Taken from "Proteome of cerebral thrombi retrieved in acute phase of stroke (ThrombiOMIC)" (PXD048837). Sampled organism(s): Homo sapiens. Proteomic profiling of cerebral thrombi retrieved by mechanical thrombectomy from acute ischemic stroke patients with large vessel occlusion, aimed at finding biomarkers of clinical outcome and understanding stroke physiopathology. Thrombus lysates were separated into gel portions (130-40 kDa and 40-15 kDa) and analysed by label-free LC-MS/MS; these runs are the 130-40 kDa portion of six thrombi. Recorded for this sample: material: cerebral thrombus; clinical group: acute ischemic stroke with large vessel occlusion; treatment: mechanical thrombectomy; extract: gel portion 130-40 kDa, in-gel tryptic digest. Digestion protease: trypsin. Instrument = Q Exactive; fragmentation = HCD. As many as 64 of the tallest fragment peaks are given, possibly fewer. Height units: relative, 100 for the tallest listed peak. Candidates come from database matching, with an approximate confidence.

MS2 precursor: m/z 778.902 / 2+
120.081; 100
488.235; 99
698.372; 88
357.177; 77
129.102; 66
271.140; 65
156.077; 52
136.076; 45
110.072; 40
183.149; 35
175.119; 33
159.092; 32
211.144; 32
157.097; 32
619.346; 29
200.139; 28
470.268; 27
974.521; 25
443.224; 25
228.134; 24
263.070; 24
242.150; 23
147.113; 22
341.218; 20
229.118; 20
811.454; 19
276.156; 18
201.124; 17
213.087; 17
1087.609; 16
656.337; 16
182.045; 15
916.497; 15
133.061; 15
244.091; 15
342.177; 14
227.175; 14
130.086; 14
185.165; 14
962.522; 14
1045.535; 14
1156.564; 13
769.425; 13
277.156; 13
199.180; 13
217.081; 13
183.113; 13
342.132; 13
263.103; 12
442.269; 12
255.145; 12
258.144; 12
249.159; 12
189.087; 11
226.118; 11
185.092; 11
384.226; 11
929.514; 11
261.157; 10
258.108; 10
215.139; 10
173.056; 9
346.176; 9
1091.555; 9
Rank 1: GVNLQEFLNVTSVH
Match confidence: strong, 90%
Modified residues: none | Calculated monoisotopic mass: 1555.7995 Da | Explained intensity: 31% | Cleavage: one end was not made by the enzyme
Assigned peaks: 120.081 F immonium; 129.102 a2; 271.140 b3; 156.077 y1; 110.072 H immonium; 157.097 b2; 443.224 y4; 656.337 y6; 916.497 y8; 342.177 y3; 1045.535 y9; 1156.564 y10-NH3; 769.425 y7; 255.145 y2; 384.226 b4